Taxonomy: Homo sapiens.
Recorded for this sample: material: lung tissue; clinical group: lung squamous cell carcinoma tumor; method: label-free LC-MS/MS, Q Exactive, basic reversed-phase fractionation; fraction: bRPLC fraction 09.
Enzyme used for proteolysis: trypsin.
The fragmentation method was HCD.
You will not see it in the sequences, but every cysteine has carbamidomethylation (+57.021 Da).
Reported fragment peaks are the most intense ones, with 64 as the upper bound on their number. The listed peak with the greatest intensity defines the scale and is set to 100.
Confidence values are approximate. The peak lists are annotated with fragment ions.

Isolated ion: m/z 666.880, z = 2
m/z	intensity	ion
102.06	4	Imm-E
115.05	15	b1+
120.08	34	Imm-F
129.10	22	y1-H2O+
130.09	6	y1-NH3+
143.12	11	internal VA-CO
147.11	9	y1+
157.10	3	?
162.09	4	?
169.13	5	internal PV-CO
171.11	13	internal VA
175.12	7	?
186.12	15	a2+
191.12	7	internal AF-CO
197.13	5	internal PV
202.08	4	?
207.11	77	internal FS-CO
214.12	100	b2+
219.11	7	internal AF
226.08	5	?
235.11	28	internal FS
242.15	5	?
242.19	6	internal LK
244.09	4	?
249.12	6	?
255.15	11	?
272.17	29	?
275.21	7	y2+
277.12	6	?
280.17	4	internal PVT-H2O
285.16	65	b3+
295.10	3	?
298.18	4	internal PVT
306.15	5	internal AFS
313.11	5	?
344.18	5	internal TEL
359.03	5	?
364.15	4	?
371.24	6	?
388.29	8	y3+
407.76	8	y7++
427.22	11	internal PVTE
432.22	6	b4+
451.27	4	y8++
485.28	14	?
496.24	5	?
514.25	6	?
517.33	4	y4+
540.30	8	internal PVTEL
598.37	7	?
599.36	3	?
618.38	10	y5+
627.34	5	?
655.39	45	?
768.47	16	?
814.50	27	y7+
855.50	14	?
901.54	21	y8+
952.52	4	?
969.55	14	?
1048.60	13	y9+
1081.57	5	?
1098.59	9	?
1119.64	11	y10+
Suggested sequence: (carb)-AVAFSPVTELKK
Est. probability: 0.99
Modifications: carbamylation on the N-terminus
Monoisotopic mass: 1331.7449 Da
Matched intensity: 70%
Backbone bonds with an ion: 10 of 11
Protein: ATP-dependent 6-phosphofructokinase, liver type (PFKL, P17858)
Organism: Homo sapiens